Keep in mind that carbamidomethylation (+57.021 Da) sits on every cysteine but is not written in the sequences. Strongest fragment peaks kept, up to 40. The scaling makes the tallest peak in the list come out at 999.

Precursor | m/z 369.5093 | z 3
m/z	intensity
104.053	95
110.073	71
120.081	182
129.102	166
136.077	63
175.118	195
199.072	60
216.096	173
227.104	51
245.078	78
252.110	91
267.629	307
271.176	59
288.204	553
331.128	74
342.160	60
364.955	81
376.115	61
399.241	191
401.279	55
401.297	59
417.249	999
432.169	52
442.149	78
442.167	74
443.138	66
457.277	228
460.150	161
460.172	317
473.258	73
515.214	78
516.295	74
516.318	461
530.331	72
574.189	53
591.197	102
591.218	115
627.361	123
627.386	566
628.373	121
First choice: NTDEMVELR
Match confidence: confident, 99%
Alternative assignments: none in contention
Modifications: none
Elemental formula: C44H75N13O18S
Precursor mass error: -1.2 ppm
Cleavages seen: 7 of 8
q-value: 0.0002
From protein: Heterogeneous nuclear ribonucleoprotein K (HNRNPK, P61978)
Residues: 38-46
Protein's organism: Homo sapiens
Observed mass: 1105.506 Da
Order not shown by the fragments: N1-T2
Ion assignments:
mz,ion
175.118,y1+
288.204,y2+
417.249,y3+
516.318,y4+
216.096,b2+
331.128,b3+
460.172,b4+
591.218,b5+
271.176,y2-NH3+
399.241,y3-H2O+
199.072,b2-NH3+
442.167,b4-H2O+
443.138,b4-NH3+
574.189,b5-NH3+
245.078,int DE
104.053,imm(M)

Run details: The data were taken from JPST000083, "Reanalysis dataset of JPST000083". Sampled organism(s): Homo sapiens. Sample conditions: strain: 414C2 induced pluripotent stem cell line; material: cells. The peptides result from digestion with trypsin. The data come from TripleTOF 5600.